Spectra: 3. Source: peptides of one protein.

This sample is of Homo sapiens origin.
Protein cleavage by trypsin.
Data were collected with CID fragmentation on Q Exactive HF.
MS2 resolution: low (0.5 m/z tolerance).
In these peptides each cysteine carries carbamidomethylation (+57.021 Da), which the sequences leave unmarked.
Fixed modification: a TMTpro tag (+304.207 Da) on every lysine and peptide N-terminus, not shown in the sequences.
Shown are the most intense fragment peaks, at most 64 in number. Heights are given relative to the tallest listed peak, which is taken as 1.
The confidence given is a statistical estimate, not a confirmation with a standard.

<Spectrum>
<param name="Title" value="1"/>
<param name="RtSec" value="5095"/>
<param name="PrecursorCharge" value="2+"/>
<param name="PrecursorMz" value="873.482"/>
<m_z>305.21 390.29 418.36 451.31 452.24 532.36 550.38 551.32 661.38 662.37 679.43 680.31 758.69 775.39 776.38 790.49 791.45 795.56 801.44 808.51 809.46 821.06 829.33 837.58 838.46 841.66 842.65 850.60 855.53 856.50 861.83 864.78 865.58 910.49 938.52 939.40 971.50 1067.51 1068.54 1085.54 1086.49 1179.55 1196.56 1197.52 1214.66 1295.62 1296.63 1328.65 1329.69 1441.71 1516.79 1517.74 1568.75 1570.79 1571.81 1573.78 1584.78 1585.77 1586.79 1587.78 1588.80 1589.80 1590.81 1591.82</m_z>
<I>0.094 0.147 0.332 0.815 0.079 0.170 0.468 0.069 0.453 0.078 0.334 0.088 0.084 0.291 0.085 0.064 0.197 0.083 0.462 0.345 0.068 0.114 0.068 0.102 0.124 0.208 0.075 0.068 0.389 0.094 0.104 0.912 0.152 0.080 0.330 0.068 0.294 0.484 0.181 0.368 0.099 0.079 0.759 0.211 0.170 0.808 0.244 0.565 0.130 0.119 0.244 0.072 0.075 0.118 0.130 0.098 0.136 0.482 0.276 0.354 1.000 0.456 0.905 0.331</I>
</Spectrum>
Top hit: LNENYEEVK [secure]
Ion assignments: 390.29 a1 | 418.36 b1 | 451.31 y1 | 452.24 y1 iso1 | 532.36 b2 | 550.38 y2 | 551.32 y2 iso1 | 661.38 b3 | 679.43 y3 | 680.31 y3 iso1 | 775.39 b4 | 776.38 b4 iso1 | 790.49 y4-H2O | 791.45 y4-NH3 | 808.51 y4 | 809.46 y4 iso1 | 864.78 precursor-H2O(2+) | 910.49 a5 | 938.52 b5 | 939.40 b5 iso1 | 971.50 y5 | 1067.51 b6 | 1085.54 y6 | 1086.49 y6 iso1 | 1179.55 b7-NH3 | 1196.56 b7 | 1197.52 b7 iso1 | 1214.66 y7 | 1295.62 b8 | 1296.63 b8 iso1 | 1328.65 y8 | 1329.69 y8 iso1

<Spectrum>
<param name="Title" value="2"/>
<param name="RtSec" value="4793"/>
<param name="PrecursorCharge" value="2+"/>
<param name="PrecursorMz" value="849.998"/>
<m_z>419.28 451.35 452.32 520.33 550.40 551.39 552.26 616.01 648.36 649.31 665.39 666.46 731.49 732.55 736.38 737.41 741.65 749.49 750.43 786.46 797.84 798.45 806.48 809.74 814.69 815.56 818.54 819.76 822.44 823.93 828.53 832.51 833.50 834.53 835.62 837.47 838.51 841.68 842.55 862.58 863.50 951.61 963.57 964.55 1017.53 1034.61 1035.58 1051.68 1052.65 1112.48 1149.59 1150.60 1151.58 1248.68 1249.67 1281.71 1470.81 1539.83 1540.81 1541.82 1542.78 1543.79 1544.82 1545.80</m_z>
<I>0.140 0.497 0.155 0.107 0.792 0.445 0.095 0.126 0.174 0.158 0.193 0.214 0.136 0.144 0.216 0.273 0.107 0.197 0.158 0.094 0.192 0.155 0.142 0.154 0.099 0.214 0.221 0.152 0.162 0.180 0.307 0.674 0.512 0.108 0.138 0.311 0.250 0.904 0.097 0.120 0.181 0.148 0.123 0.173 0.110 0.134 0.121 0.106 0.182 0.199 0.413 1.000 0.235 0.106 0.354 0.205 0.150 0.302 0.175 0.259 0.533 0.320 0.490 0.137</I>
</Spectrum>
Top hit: NTQTLTADVK [secure]
Ion assignments: 419.28 b1 | 451.35 y1 | 452.32 y1 iso1 | 520.33 b2 | 550.40 y2 | 648.36 b3 | 665.39 y3 | 731.49 b4-H2O | 736.38 y4 | 749.49 b4 | 837.47 y5 | 862.58 b5 | 963.57 b6 | 1017.53 b7-NH3 | 1034.61 b7 | 1051.68 y7 | 1149.59 b8 | 1248.68 b9

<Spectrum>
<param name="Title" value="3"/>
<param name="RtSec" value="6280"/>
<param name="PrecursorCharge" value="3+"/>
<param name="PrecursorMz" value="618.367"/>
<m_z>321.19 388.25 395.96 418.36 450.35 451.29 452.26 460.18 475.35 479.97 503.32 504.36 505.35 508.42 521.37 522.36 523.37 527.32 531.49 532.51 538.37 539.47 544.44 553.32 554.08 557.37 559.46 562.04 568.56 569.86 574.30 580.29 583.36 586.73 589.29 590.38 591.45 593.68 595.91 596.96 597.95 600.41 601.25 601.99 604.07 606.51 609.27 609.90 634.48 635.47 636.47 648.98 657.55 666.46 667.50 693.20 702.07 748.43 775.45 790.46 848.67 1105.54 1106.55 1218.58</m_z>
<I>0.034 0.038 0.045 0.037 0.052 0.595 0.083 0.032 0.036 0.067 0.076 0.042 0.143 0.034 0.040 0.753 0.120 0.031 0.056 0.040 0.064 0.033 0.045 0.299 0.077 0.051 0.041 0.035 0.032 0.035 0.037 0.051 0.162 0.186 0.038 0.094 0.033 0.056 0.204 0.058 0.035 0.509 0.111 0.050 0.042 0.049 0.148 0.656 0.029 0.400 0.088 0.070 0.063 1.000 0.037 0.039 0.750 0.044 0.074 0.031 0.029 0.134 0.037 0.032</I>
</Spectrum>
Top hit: ELEVTNDIIAK [secure]
Ion assignments: 451.29 y1 | 452.26 y1 iso1 | 505.35 y2-NH3 | 522.36 y2 | 523.37 y2 iso1 | 553.32 b7(2+) | 589.29 y8(2+) | 609.90 b8(2+) | 635.47 y3 | 636.47 y3 iso1 | 666.46 b9(2+) | 702.07 b10(2+) | 748.43 y4 | 775.45 b4 | 1105.54 b7 | 1106.55 b7 iso1 | 1218.58 b8

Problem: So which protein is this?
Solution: Centromere-associated protein E (CENPE, Q02224).